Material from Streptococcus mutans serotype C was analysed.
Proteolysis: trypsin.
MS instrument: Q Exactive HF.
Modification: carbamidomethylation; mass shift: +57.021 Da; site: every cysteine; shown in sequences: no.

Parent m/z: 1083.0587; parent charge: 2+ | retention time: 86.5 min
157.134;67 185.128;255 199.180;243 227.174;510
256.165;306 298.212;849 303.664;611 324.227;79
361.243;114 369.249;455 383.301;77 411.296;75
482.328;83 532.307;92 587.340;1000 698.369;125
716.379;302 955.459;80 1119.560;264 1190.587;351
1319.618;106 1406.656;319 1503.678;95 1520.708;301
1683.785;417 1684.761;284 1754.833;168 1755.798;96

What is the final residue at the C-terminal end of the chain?
Lysine, written K.

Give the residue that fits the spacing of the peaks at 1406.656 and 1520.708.
The match is asparagine (N): gap 114.052, residue mass 114.043.

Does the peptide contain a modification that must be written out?
The answer is no.

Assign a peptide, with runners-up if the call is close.
LIALAYNSEAFQQEPETLK, near certain, 99%

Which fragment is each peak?
mz,ion
157.134,internal-IA-CO
185.128,internal-IA
199.180,a2
227.174,b2
256.165,internal-ALA
298.212,b3
361.243,y3
369.249,internal-IALA
383.301,a4
411.296,b4
482.328,b5
587.340,y5
698.369,y6-H2O
716.379,y6
955.459,y8-NH3
1119.560,y9
1190.587,y10
1319.618,y11
1406.656,y12
1503.678,y13-NH3
1520.708,y13
1683.785,y14
1754.833,y15

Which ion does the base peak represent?
The annotation at m/z 587.340 is y5, which stands for the last 5 residues (PETLK), charge 1+.

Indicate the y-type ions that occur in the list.
y3, y5, y6, y9, y10, y11, y12, y13, y14 and y15.